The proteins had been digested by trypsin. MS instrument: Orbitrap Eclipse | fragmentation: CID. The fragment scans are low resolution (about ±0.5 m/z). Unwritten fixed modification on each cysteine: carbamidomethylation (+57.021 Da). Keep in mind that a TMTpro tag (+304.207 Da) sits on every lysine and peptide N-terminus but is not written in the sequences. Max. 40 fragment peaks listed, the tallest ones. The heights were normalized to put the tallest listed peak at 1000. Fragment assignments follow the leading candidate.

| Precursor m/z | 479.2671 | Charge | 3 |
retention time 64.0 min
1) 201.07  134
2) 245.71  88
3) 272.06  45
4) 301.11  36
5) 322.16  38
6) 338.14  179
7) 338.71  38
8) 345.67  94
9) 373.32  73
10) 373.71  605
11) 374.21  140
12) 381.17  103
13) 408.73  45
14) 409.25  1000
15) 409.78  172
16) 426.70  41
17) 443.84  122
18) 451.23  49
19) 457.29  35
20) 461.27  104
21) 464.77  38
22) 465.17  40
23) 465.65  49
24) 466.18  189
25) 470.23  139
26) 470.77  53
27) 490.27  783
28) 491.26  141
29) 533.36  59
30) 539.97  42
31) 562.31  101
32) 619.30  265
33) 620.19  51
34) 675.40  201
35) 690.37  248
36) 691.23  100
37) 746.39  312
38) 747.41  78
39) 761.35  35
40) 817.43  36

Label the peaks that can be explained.
245.71: y4++; 301.11: y5-H2O++; 322.16: y2; 345.67: y6++; 373.71: b5++; 381.17: y7++; 409.25: b6++; 464.77: b7-H2O++; 490.27: y4; 491.26: y4 M+1; 562.31: b3; 619.30: y5; 620.19: y5 M+1; 675.40: b4; 690.37: y6; 691.23: y6 M+1; 746.39: b5; 747.41: b5 M+1; 761.35: y7; 817.43: b6

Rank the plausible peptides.
AADLAAEPAFR (0.99)

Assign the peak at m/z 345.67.
For m/z 345.67, the assignment is y6++: the last 6 residues (AEPAFR), charge 2+.

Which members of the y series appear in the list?
y2, y4, y5, y6 and y7.